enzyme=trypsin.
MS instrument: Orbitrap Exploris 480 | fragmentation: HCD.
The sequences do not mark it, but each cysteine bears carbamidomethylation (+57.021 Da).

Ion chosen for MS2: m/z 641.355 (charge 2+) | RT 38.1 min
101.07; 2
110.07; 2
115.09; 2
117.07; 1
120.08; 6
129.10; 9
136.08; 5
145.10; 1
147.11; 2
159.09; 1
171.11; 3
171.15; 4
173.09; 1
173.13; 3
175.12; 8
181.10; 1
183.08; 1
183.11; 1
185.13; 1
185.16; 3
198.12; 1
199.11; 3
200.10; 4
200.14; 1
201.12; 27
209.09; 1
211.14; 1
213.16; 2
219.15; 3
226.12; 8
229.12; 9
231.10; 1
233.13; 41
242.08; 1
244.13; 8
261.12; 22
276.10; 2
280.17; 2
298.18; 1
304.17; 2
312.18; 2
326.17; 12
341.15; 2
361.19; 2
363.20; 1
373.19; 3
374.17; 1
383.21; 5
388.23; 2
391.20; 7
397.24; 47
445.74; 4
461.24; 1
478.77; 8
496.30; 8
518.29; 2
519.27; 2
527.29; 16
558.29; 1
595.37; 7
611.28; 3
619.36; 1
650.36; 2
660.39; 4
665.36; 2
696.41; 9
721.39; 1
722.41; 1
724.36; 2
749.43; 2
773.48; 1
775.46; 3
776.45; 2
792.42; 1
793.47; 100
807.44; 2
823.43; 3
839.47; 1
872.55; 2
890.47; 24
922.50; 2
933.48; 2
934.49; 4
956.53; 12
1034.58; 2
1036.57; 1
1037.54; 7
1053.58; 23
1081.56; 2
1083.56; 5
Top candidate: DLPYPTVIAHR, probability 90%
Mods: none | Chemical formula: C59H92N16O16 | Share of listed intensity explained: 70%
What each peak is: [(175.12, "y1"), (312.18, "y2"), (383.21, "y3"), (496.30, "y4"), (595.37, "y5"), (696.41, "y6"), (793.47, "y7"), (397.24, "y7²⁺"), (956.53, "y8"), (478.77, "y8²⁺"), (1053.58, "y9"), (527.29, "y9²⁺"), (229.12, "b2"), (326.17, "b3"), (775.46, "y7-H2O"), (776.45, "y7-NH3"), (388.23, "y7-H2O²⁺"), (1036.57, "y9-NH3"), (518.29, "y9-H2O²⁺"), (201.12, "a2"), (298.18, "a3"), (171.11, "internal-PT-CO"), (181.10, "internal-PT-H2O"), (185.13, "internal-IA"), (185.16, "internal-VI-CO"), (199.11, "internal-PT"), (211.14, "internal-LP"), (213.16, "internal-VI"), (233.13, "internal-PY-CO"), (261.12, "internal-PY"), (461.24, "internal-YPTV"), (558.29, "internal-PYPTV"), (619.36, "internal-PTVIAH"), (110.07, "imm(H)"), (136.08, "imm(Y)")]